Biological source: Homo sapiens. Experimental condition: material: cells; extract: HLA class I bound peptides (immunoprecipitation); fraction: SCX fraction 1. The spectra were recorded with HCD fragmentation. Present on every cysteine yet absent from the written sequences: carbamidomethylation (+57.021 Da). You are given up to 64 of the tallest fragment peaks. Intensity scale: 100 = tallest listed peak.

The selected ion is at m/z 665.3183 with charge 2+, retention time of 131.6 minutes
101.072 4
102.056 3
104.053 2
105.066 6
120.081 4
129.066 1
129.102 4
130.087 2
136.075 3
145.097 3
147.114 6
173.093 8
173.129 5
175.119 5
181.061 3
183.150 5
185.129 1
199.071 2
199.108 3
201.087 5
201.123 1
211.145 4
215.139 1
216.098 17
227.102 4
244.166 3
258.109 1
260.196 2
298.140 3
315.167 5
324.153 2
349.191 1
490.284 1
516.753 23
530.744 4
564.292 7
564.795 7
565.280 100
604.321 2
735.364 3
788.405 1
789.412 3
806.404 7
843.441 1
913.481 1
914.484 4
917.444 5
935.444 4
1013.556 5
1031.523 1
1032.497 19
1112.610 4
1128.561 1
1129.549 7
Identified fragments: 175.12 -> y1 +R; 490.28 -> y4 +ALM; 604.32 -> y5 +N; 735.36 -> y6 +M; 806.40 -> y7 +A; 935.44 -> y8 +Q(deam); 1032.50 -> y9 +P; 516.75 -> y9++; 1129.55 -> y10 +P; 565.28 -> y10++; 201.09 -> b2 +AE; 298.14 -> b3 +P; 173.09 -> a2; 185.13 -> AL internal; 199.11 -> EP-CO internal; 227.10 -> EP internal; 324.15 -> EPP internal; 102.06 -> immonium E; 104.05 -> immonium M
Assignment: AEPPQ(deam)AMNALMR
Confidence in the match: firm
Modified residues: deamidation on Q5
Formula: C55H92N16O18S2
Theoretical neutral mass: 1328.6217 Da
Bonds covered: 8 of 11